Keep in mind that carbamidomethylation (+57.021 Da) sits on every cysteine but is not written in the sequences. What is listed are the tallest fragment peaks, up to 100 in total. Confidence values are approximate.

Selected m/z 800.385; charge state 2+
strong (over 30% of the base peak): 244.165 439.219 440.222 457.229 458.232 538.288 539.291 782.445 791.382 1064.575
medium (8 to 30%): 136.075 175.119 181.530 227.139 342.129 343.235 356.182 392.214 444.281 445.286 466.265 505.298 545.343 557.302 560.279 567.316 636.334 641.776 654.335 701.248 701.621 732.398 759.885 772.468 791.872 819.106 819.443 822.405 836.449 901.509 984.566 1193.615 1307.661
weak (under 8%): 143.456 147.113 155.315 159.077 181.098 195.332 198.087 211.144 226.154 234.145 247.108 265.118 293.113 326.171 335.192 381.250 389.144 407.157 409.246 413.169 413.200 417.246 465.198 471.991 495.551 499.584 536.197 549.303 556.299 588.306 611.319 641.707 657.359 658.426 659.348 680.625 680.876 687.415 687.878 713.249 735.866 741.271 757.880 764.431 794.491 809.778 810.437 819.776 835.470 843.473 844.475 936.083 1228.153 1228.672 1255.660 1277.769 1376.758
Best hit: EYNEYENIKLER - high
Molecular formula: C70H106N18O25
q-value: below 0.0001
Protein's organism: Homo sapiens
Precursor neutral mass: 1598.755 Da
Identified fragments: 136.08 [immonium Y], 175.12 [y1], 265.12 [a2], 293.11 [b2], 389.14 [b3-H2O], 407.16 [b3], 417.25 [y3], 536.20 [b4], 545.34 [y4], 588.31 [y9-H2O(2+)], 654.34 [y10(2+)], 658.43 [y5], 735.87 [y11(2+)], 772.47 [y6], 791.38 [p-H2O(2+)], 791.87 [p-NH3(2+)], 901.51 [y7], 1064.58 [y8], 1193.62 [y9], 1307.66 [y10]

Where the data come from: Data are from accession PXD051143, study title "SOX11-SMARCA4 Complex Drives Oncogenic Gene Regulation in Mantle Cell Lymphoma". Sample organism: Homo sapiens. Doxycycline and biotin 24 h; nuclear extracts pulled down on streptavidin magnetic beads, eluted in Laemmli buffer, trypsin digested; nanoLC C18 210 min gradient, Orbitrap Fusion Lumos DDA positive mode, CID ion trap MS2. The proteins were cleaved with trypsin. MS instrument: Orbitrap Fusion Lumos | fragmentation: HCD.